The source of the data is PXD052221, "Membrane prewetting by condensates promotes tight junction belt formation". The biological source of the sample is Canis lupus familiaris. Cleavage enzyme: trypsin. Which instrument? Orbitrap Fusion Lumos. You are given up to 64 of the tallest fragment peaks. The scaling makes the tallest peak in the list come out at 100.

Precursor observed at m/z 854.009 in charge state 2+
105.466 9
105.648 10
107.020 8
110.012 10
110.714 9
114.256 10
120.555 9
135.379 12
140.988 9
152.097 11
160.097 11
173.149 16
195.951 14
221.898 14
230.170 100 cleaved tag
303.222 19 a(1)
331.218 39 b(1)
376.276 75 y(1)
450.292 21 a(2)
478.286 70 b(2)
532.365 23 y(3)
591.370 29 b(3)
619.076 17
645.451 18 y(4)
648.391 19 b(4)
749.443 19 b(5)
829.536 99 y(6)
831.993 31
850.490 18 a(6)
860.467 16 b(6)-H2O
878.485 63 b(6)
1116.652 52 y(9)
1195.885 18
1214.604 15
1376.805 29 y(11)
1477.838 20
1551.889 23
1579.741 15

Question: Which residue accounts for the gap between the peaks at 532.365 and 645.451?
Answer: Taking the difference yields 113.086, in agreement with leucine or isoleucine (L/I), residue mass 113.084.

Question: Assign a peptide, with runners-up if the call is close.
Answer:
1) [TMT6plex]-TFIGTEPSLGVK[TMT6plex] | near certain, 99%

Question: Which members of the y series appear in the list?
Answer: y1, y3, y4, y6, y9 and y11.